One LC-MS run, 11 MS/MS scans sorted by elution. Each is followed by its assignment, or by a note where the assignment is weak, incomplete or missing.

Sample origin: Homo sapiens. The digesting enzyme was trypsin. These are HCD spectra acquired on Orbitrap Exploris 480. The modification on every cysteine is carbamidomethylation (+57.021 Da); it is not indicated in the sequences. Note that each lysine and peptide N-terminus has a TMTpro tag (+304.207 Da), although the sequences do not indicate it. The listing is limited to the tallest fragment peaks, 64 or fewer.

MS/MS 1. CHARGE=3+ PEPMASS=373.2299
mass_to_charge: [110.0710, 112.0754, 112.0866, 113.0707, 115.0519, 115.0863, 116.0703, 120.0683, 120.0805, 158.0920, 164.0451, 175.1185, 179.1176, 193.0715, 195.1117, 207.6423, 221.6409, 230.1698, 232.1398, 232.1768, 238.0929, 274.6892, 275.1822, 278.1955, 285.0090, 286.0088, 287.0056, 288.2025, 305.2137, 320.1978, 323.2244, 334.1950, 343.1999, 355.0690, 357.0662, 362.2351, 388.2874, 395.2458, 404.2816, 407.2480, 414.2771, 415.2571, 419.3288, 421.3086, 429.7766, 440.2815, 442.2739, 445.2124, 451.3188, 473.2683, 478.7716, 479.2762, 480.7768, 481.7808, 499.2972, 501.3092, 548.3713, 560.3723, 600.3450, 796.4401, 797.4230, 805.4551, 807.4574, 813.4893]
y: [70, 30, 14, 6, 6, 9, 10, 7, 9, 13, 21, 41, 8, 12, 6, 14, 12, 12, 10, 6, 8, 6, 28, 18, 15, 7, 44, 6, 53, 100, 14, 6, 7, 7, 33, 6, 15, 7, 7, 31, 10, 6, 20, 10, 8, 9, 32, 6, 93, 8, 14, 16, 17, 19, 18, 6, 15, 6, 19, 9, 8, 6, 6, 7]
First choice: GRTGPLGR
Est. probability: 0.90
Bonds covered: 6 of 7
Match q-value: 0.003
Measured neutral mass: 1116.668 Da
Ion assignments: [(112.0866, "imm(R-NH3)"), (158.0920, "y1-NH3"), (175.1185, "y1"), (221.6409, "y4++"), (232.1398, "y2"), (305.2137, "cleaved tag"), (362.2351, "b1"), (442.2739, "y4"), (499.2972, "y5"), (501.3092, "b2-NH3"), (600.3450, "y6")]

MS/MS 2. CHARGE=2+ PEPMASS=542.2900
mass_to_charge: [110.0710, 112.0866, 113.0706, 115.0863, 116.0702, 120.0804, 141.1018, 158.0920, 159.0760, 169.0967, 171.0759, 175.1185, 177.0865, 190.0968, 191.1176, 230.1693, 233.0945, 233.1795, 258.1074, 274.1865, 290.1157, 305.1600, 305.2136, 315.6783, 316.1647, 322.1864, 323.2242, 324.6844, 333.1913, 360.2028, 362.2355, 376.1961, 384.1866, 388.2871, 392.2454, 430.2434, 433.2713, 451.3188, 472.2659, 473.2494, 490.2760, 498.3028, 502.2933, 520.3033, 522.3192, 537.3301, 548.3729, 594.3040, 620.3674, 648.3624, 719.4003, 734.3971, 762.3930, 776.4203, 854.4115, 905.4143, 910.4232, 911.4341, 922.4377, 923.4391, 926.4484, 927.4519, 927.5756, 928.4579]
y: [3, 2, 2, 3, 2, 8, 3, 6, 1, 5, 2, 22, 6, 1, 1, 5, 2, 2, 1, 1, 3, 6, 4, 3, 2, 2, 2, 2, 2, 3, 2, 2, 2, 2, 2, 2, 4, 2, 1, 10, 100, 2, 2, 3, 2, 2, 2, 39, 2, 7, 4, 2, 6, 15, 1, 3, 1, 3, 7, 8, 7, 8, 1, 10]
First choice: SSDPAFR
Est. probability: 0.75
Measured neutral mass: 1082.565 Da
Ion assignments: [(112.0866, "imm(R-NH3)"), (120.0804, "imm(F)"), (141.1018, "internal PA-CO"), (158.0920, "y1-NH3"), (169.0967, "internal PA"), (175.1185, "y1"), (305.1600, "y2-NH3"), (305.2136, "cleaved tag"), (316.1647, "internal PAF"), (322.1864, "y2"), (376.1961, "y3-NH3"), (392.2454, "b1"), (472.2659, "y4-H2O"), (473.2494, "y4-NH3"), (490.2760, "y4"), (594.3040, "b3"), (734.3971, "a5"), (762.3930, "b5")]

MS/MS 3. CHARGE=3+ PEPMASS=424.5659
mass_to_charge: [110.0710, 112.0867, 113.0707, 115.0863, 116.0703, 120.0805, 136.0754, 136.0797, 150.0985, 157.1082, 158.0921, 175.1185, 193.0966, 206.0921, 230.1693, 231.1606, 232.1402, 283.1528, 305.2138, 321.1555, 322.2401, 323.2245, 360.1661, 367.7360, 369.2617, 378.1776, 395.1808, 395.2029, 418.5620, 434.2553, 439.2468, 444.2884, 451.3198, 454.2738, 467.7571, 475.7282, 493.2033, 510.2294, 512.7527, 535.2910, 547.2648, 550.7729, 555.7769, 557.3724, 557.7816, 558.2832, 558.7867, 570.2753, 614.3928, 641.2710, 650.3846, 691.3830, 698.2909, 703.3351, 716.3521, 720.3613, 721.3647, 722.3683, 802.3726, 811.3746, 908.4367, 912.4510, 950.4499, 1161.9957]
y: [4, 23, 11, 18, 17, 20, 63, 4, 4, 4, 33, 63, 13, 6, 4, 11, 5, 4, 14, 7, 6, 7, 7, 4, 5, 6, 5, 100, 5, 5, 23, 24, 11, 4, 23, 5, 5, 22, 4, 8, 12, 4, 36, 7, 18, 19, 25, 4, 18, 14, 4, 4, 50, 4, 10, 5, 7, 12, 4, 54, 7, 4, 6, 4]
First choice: RLGMDGYR
Est. probability: 0.99
Bonds covered: 7 of 7
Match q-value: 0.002
Measured neutral mass: 1270.676 Da
Ion assignments: [(112.0867, "imm(R-NH3)"), (136.0754, "imm(Y)"), (157.1082, "y1-H2O"), (158.0921, "y1-NH3"), (175.1185, "y1"), (231.1606, "b1++"), (305.2138, "cleaved tag"), (321.1555, "y2-NH3"), (378.1776, "y3-NH3"), (395.2029, "y3"), (418.5620, "prec-H2O+++"), (439.2468, "b5++"), (467.7571, "b6++"), (493.2033, "y4-NH3"), (510.2294, "y4"), (557.3724, "b2-NH3"), (614.3928, "b3-NH3"), (641.2710, "y5"), (698.2909, "y6"), (811.3746, "y7")]

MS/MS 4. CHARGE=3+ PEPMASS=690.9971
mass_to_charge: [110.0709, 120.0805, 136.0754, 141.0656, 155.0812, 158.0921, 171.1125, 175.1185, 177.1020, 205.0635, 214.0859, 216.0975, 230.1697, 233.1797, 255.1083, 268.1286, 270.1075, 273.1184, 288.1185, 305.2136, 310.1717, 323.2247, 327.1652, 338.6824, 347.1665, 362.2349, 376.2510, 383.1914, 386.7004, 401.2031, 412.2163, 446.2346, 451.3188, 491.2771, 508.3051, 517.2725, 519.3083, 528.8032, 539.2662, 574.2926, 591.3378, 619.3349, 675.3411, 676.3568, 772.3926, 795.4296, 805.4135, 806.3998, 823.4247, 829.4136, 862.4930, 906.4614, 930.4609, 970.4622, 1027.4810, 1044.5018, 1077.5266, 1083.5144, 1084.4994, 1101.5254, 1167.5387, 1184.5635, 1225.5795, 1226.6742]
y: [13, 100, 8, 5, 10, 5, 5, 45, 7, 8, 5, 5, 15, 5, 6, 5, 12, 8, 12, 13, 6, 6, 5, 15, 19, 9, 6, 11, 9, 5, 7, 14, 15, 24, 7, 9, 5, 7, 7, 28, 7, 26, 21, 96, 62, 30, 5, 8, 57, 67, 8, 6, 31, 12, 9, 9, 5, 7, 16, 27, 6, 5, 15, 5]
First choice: GEQGFM(ox)GNTGPTGAVGDR
Est. probability: 0.99
Bonds covered: 16 of 17
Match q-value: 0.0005
Measured neutral mass: 2069.969 Da
Ion assignments: [(120.0805, "imm(F)"), (155.0812, "internal GP"), (158.0921, "y1-NH3"), (171.1125, "internal AV"), (175.1185, "y1"), (205.0635, "internal M(ox)G"), (216.0975, "internal NT"), (273.1184, "y2-NH3"), (305.2136, "cleaved tag"), (327.1652, "internal PTGA"), (347.1665, "y3"), (362.2349, "b1"), (386.7004, "y8++"), (446.2346, "y4"), (491.2771, "b2"), (517.2725, "y5"), (574.2926, "y6"), (591.3378, "a3"), (619.3349, "b3"), (675.3411, "y7"), (676.3568, "b4"), (772.3926, "y8"), (795.4296, "a5"), (805.4135, "b5-H2O"), (806.3998, "b5-NH3"), (823.4247, "b5"), (829.4136, "y9"), (906.4614, "b6-CH4SO"), (930.4609, "y10"), (970.4622, "b6"), (1027.4810, "b7"), (1044.5018, "y11"), (1077.5266, "b8-CH4SO"), (1083.5144, "y12-H2O"), (1084.4994, "y12-NH3"), (1101.5254, "y12"), (1184.5635, "y13-CH4SO")]

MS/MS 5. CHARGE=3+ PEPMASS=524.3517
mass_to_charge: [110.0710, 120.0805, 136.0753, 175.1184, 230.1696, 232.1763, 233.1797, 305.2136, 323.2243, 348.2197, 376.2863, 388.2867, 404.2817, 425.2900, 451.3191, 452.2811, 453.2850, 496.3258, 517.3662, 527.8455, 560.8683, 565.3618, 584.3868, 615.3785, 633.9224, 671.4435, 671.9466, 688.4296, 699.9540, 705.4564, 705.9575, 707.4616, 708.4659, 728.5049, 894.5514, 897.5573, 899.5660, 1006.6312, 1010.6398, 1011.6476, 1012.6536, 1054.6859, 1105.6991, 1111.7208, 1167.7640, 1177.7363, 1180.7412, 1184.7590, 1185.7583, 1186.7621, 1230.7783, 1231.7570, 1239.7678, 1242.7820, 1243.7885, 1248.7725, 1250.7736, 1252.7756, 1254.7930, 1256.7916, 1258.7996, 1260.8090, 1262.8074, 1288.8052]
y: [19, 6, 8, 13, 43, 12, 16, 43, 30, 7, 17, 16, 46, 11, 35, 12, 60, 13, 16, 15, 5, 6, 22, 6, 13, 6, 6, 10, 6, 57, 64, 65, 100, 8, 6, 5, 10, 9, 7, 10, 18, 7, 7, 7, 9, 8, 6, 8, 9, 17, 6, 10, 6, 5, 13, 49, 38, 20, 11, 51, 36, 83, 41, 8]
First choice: VIGKGGK
Est. probability: 0.85
Bonds covered: 4 of 6
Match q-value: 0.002
Measured neutral mass: 1570.033 Da
Ion assignments: [(305.2136, "cleaved tag"), (376.2863, "a1"), (404.2817, "b1"), (451.3191, "y1"), (517.3662, "b2"), (527.8455, "y5++"), (560.8683, "b6++"), (565.3618, "y3"), (584.3868, "y6++"), (1054.6859, "y5"), (1167.7640, "y6")]

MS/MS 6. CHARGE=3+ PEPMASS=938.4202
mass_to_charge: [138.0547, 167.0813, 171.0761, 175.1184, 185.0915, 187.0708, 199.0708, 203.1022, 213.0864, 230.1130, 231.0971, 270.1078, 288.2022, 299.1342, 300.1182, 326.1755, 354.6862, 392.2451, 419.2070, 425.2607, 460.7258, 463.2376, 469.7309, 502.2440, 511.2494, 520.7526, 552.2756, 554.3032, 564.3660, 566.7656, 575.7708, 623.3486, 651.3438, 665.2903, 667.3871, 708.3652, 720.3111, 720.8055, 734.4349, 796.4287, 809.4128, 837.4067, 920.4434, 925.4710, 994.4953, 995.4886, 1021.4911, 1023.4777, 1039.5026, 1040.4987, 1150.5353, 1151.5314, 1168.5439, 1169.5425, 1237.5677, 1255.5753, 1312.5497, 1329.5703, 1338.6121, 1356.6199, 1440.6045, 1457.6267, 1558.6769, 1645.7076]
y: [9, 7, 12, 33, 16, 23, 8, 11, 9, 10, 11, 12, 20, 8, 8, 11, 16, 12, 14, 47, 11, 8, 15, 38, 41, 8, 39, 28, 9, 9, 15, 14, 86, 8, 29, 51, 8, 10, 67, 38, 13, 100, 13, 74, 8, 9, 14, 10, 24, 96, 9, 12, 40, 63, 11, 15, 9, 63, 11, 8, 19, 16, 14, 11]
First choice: SCVGETTESTQCEDEELEHLR
Est. probability: 0.99
Bonds covered: 19 of 20
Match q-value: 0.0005
Measured neutral mass: 2812.239 Da
Ion assignments: [(175.1184, "y1"), (185.0915, "internal TT-H2O"), (187.0708, "internal GE"), (203.1022, "internal TT"), (213.0864, "internal ET-H2O"), (230.1130, "internal TQ"), (231.0971, "internal ET"), (288.2022, "y2"), (392.2451, "b1"), (425.2607, "y3"), (463.2376, "y7++"), (520.7526, "y8++"), (552.2756, "b2"), (554.3032, "y4"), (623.3486, "a3"), (651.3438, "b3"), (665.2903, "y10++"), (667.3871, "y5"), (708.3652, "b4"), (720.3111, "y11-H2O++"), (720.8055, "y11-NH3++"), (796.4287, "y6"), (809.4128, "a5"), (837.4067, "b5"), (920.4434, "b6-H2O"), (925.4710, "y7"), (1021.4911, "b7-H2O"), (1023.4777, "y8-NH3"), (1039.5026, "b7"), (1040.4987, "y8"), (1150.5353, "b8-H2O"), (1151.5314, "y9-H2O"), (1168.5439, "b8"), (1169.5425, "y9"), (1237.5677, "b9-H2O"), (1255.5753, "b9"), (1312.5497, "y10-NH3"), (1329.5703, "y10"), (1338.6121, "b10-H2O"), (1356.6199, "b10"), (1440.6045, "y11-NH3"), (1457.6267, "y11"), (1558.6769, "y12"), (1645.7076, "y13")]

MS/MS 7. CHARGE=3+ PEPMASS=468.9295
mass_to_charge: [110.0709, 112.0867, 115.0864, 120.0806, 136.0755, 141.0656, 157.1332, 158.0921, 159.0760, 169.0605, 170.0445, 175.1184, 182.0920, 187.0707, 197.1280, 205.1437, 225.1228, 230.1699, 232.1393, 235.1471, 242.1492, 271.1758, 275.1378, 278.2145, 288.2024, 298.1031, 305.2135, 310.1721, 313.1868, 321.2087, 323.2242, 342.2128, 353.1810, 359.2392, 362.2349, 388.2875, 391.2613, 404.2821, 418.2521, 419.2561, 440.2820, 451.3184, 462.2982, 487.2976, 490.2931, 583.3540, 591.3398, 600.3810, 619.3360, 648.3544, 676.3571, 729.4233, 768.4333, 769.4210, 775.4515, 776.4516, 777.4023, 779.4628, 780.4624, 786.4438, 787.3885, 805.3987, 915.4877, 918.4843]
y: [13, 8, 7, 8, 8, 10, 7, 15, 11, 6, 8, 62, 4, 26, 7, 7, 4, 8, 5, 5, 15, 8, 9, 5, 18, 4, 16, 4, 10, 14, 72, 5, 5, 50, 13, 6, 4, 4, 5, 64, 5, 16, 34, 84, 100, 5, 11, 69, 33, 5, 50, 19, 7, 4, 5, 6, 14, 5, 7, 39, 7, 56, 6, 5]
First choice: GGAEGELQALR
Est. probability: 0.99
Bonds covered: 10 of 10
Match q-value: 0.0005
Measured neutral mass: 1403.767 Da
Ion assignments: [(112.0867, "imm(R-NH3)"), (158.0921, "y1-NH3"), (159.0760, "internal EG-CO"), (169.0605, "internal EG-H2O"), (175.1184, "y1"), (187.0707, "internal EG"), (242.1492, "internal LQ"), (271.1758, "y2-NH3"), (288.2024, "y2"), (305.2135, "cleaved tag"), (313.1868, "internal LQA"), (342.2128, "y3-NH3"), (359.2392, "y3"), (362.2349, "b1"), (391.2613, "a2"), (419.2561, "b2"), (462.2982, "a3"), (487.2976, "y4"), (490.2931, "b3"), (583.3540, "y5-NH3"), (591.3398, "a4"), (600.3810, "y5"), (619.3360, "b4"), (676.3571, "b5"), (729.4233, "y6"), (768.4333, "y7-H2O"), (769.4210, "y7-NH3"), (777.4023, "a6"), (786.4438, "y7"), (787.3885, "b6-H2O"), (805.3987, "b6"), (915.4877, "y8"), (918.4843, "b7")]

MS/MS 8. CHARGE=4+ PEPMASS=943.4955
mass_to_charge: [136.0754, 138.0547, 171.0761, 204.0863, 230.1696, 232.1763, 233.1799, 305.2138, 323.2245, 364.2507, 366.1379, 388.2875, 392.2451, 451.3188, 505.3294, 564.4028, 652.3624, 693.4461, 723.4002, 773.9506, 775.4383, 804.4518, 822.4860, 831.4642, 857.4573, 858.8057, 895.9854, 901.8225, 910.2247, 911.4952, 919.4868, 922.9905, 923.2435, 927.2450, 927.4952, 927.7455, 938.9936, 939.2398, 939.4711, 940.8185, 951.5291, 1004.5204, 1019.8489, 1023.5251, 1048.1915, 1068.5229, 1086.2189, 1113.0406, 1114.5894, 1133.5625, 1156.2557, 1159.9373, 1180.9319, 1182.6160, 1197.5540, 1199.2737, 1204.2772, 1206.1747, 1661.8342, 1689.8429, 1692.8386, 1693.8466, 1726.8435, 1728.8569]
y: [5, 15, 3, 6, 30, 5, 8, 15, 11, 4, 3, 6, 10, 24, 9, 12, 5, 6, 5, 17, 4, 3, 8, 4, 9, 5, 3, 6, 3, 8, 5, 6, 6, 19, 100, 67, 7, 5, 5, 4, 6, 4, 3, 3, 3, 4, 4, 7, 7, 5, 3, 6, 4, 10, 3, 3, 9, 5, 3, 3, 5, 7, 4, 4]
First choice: SLM(ox)ASEEEYSTKEDKYEEEIK
Est. probability: 0.99
Bonds covered: 18 of 20
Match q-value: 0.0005
Measured neutral mass: 3769.953 Da
Ion assignments: [(136.0754, "imm(Y)"), (305.2138, "cleaved tag"), (364.2507, "a1"), (392.2451, "b1"), (451.3188, "y1"), (505.3294, "b2"), (564.4028, "y2"), (652.3624, "b3"), (693.4461, "y3"), (723.4002, "b4"), (773.9506, "y7++"), (775.4383, "y11+++"), (804.4518, "y12+++"), (822.4860, "y4"), (831.4642, "y8++"), (858.8057, "y13+++"), (895.9854, "y9++"), (901.8225, "y14+++"), (927.4952, "prec-CH4SO++++"), (927.7455, "prec-CH4SO++++ isotope"), (938.9936, "prec-H2O++++"), (939.2398, "prec-NH3++++"), (939.4711, "b6"), (940.8185, "b16+++"), (951.5291, "y5"), (1004.5204, "b7-CH4SO"), (1068.5229, "b7"), (1113.0406, "b14++"), (1114.5894, "y6"), (1133.5625, "b8-CH4SO"), (1197.5540, "b8"), (1206.1747, "y12++")]

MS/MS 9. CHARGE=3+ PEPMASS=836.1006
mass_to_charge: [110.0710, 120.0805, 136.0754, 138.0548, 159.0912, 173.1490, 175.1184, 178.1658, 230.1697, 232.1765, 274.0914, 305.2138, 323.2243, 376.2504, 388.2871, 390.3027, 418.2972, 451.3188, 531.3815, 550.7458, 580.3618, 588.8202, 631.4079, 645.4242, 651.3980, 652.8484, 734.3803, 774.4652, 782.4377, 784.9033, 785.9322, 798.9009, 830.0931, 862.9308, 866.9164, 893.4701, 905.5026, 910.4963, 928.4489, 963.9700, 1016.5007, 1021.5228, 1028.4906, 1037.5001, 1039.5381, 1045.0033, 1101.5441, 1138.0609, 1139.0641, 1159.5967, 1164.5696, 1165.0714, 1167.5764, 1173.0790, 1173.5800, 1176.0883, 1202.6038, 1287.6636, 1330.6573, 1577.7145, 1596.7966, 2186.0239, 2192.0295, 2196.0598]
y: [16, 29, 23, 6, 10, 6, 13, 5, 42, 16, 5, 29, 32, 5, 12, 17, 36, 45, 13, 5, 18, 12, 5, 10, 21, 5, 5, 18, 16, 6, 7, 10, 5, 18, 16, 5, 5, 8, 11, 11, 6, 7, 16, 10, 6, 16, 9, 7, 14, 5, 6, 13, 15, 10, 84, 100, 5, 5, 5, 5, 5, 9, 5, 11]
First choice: ILNEMRDQYEQMAEK
Est. probability: 0.99
Bonds covered: 13 of 14
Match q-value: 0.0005
Measured neutral mass: 2505.280 Da
Ion assignments: [(136.0754, "imm(Y)"), (305.2138, "cleaved tag"), (390.3027, "a1"), (418.2972, "b1"), (451.3188, "y1"), (531.3815, "b2"), (580.3618, "y2"), (588.8202, "b7++"), (645.4242, "b3"), (651.3980, "y3"), (652.8484, "b8++"), (734.3803, "b9++"), (774.4652, "b4"), (782.4377, "y4"), (798.9009, "b10++"), (830.0931, "prec-H2O+++"), (862.9308, "b11++"), (866.9164, "y11++"), (893.4701, "y5-NH3"), (905.5026, "b5"), (910.4963, "y5"), (928.4489, "b12++"), (963.9700, "b13++"), (1021.5228, "y6-H2O"), (1028.4906, "b14++"), (1039.5381, "y6"), (1045.0033, "y14++"), (1159.5967, "b7-NH3"), (1202.6038, "y7"), (1287.6636, "b8-NH3"), (1330.6573, "y8"), (1596.7966, "b10")]

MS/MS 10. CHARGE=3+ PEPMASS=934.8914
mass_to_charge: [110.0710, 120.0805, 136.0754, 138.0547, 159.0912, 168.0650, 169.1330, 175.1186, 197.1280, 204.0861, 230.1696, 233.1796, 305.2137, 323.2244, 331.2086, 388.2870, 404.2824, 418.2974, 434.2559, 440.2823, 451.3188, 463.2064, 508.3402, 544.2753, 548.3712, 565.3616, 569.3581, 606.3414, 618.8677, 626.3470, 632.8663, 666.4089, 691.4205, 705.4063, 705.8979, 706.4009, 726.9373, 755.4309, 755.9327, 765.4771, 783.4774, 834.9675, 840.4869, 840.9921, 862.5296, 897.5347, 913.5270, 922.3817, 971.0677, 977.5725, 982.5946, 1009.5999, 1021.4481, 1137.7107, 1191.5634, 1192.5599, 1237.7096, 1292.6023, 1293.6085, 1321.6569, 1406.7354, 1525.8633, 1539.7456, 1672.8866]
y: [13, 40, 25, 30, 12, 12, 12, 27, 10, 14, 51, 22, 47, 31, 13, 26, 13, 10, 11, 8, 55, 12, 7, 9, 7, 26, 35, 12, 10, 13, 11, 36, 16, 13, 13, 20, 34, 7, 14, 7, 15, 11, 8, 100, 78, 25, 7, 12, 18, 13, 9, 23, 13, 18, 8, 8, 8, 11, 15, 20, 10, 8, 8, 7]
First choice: EATVKPFAIDIFPVTNK
Est. probability: 0.99
Bonds covered: 14 of 16
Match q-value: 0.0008
Measured neutral mass: 2801.652 Da
Ion assignments: [(120.0805, "imm(F)"), (169.1330, "internal PV-CO"), (197.1280, "internal PV"), (305.2137, "cleaved tag"), (434.2559, "b1"), (451.3188, "y1"), (544.2753, "internal PFAID"), (565.3616, "y2"), (569.3581, "b5++"), (606.3414, "b3"), (666.4089, "y3"), (691.4205, "b7++"), (705.4063, "b4"), (726.9373, "b8++"), (765.4771, "y4"), (783.4774, "b9++"), (840.9921, "b10++"), (862.5296, "y5"), (897.5347, "b11++"), (971.0677, "b12++"), (1009.5999, "y6"), (1137.7107, "b5"), (1237.7096, "y8")]
Apparently also in the isolation window: FKDTYFVTGIVSWGEGCAR, charge 3, m/z 934.49; its peaks: y1 175.1186, y4 463.2064, y8 922.3817, y9 1021.4481, y12 1292.6023

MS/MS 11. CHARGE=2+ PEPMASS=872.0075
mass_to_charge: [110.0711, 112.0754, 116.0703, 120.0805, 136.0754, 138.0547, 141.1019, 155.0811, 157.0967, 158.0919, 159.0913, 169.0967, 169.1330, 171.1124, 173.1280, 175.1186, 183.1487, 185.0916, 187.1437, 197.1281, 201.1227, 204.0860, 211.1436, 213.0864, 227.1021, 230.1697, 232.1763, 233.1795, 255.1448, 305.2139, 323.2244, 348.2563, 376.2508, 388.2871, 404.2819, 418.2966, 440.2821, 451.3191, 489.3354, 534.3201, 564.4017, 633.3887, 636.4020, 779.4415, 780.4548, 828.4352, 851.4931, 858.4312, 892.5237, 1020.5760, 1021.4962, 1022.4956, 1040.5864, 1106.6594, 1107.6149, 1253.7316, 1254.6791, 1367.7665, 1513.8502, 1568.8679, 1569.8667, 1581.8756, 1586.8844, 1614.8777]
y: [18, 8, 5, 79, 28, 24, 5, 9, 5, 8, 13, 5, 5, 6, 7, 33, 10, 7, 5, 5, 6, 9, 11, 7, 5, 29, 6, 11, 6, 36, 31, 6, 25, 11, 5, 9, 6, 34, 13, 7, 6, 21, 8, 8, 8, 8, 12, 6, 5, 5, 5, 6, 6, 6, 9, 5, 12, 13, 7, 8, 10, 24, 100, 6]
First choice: ALFSQISSAVFLR
Est. probability: 0.99
Bonds covered: 7 of 12
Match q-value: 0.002
Measured neutral mass: 1742.000 Da
Ion assignments: [(120.0805, "imm(F)"), (158.0919, "y1-NH3"), (175.1186, "y1"), (305.2139, "cleaved tag"), (348.2563, "a1"), (376.2508, "b1"), (489.3354, "b2"), (636.4020, "b3"), (779.4415, "y7"), (851.4931, "b5"), (892.5237, "y8"), (1020.5760, "y9"), (1107.6149, "y10"), (1254.6791, "y11"), (1367.7665, "y12")]